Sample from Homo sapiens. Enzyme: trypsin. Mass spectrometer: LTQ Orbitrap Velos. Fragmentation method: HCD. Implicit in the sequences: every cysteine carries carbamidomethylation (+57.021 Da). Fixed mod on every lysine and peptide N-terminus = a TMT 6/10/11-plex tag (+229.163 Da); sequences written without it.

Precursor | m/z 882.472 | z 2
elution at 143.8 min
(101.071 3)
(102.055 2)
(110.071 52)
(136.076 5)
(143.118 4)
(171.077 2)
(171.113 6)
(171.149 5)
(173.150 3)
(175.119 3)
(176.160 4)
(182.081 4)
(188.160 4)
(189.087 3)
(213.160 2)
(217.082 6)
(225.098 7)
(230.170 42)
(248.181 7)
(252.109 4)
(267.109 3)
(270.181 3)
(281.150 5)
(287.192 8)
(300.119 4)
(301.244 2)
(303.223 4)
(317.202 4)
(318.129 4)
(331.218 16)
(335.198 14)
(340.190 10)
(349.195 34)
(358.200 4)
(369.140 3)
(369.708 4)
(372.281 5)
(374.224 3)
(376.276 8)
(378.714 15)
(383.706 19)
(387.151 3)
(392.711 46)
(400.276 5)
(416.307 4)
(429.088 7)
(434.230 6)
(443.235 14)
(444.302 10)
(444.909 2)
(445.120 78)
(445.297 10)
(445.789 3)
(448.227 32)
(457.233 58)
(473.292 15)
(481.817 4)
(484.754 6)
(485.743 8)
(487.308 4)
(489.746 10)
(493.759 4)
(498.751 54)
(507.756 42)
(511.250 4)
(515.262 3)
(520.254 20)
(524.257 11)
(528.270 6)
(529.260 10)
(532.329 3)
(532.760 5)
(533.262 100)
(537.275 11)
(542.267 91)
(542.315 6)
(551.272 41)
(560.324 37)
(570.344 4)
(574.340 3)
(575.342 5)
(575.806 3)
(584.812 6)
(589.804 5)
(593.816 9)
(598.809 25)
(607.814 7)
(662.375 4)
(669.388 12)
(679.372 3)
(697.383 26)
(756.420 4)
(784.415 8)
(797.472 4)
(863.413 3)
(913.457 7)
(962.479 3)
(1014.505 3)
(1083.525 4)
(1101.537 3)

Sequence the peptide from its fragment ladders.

For precursor m/z 882.472 and charge 2+: neutral mass 1762.929 Da.

The b ladder begins at 1.007 (a proton) and is read from the N-terminus:
b1 317.202: +316.195 = S with the terminal +229.16
b2 374.224: +57.022 = G
b3 473.292: +99.068 = V
b4 560.324: +87.032 = S
b5 697.383: +137.059 = H
b6 784.415: +87.032 = S
b7 913.457: +129.042 = E
b8 1014.505: +101.048 = T
b9 1101.537: +87.032 = S
From the last b ion to the whole peptide (MH+ - H2O): 644.39 = unidentified residues

Putting the steps together: SGVSHSETS[644.39 Da]. This is not a full sequence.

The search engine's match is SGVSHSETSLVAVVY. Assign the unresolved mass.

- LVAVVY: calculated 644.390, observed 644.39
The peptide's calculated mass is 1762.930 Da.

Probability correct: 0.99
Ion assignments: Imm-E 102.06 | Imm-H 110.07 | Imm-Y 136.08 | VA-CO internal 143.12 | TS-H2O internal 171.08 | VA internal 171.11 | y(1) 182.08 | TS internal 189.09 | LV internal 213.16 | SE internal 217.08 | SH internal 225.10 | cleaved tag 230.17 | VAV internal 270.18 | y(2) 281.15 | SET-H2O internal 300.12 | b(1) 317.20 | SET internal 318.13 | b(2) 374.22 | a(3) 445.30 | b(7)-H2O²⁺ 448.23 | b(7)²⁺ 457.23 | b(3) 473.29 | b(8)-H2O²⁺ 498.75 | b(8)²⁺ 507.76 | a(4) 532.33 | b(9)-H2O²⁺ 542.27 | b(4)-H2O 542.32 | b(9)²⁺ 551.27 | b(4) 560.32 | b(10)-H2O²⁺ 598.81 | b(10)²⁺ 607.81 | a(5) 669.39 | b(5)-H2O 679.37 | b(5) 697.38 | a(6) 756.42 | b(6) 784.42 | b(7) 913.46 | b(8) 1014.51 | b(9)-H2O 1083.53 | b(9) 1101.54